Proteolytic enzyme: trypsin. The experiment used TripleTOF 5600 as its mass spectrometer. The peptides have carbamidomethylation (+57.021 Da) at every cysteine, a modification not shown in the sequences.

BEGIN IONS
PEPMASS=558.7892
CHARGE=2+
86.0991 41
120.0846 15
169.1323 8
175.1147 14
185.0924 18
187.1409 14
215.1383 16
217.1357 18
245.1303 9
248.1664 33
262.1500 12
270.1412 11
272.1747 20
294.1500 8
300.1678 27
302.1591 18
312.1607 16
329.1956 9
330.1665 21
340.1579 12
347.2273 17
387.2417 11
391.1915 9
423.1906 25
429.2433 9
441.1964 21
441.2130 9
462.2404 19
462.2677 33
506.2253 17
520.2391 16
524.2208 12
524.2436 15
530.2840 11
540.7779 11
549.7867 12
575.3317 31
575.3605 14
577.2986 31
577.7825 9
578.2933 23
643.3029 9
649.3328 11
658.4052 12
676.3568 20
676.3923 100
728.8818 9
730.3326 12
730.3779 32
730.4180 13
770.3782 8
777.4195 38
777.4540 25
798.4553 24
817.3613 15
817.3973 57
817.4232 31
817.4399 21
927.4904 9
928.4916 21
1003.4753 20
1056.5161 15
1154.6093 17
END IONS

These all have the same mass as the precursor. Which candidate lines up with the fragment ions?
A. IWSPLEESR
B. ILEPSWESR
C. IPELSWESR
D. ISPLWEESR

Option: A; peptide: IWSPLEESR. b and y ions that find a matching peak: 7 for A, 3 for B, 3 for C and 4 for D.

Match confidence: 0.99
Annotated peaks:
y1 175.1147
y2 262.1500
y3 391.1915
y4 520.2391
y6 730.3779
y7 817.3973
y8 1003.4753
b2 300.1678
a2 272.1747
precursor-H2O++ 549.7867
imm. L/I 86.0991